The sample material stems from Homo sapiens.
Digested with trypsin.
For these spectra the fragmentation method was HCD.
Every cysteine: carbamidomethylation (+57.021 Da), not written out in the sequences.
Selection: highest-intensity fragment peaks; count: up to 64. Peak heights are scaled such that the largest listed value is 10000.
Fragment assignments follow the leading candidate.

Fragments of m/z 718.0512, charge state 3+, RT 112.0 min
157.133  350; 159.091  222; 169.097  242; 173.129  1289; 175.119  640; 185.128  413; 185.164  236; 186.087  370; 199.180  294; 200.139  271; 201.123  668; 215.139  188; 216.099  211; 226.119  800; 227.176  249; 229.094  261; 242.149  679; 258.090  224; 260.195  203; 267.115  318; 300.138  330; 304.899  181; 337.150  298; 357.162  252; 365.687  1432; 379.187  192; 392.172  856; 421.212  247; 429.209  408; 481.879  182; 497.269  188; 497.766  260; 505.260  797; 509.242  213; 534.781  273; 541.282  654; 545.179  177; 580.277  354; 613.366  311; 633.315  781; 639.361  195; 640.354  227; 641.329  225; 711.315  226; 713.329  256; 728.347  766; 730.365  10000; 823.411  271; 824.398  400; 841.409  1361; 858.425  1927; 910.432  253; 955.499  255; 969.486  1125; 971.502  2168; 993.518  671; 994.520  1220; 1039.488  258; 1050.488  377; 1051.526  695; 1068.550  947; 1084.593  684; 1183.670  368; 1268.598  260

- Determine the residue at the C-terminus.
  It is arginine (R).

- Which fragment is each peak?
  - y6, 730.37
- y8, 971.50
- y7, 858.43
- y6(2+), 365.69
- a2, 173.13
- b9, 969.49
- b10, 1068.55
- y3, 392.17
- int(QP), 226.12
- y4, 505.26
- y5, 633.32
- b7, 728.35
- b10-17, 1051.53
- y9, 1084.59
- int(LQ), 242.15
- b2, 201.12
- int(PAMLQ), 541.28
- y1, 175.12
- b4, 429.21
- b8-17, 824.40
- y10, 1183.67
- b6-17, 580.28
- int(PAM), 300.14
- int(LL-28), 199.18
- b8-18, 823.41
- int(NN), 229.09
- int(LL), 227.18
- int(PA), 169.10
- b7-17, 711.32

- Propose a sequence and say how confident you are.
  SLNNPAMLQVLLQPQLCGR, probability 99%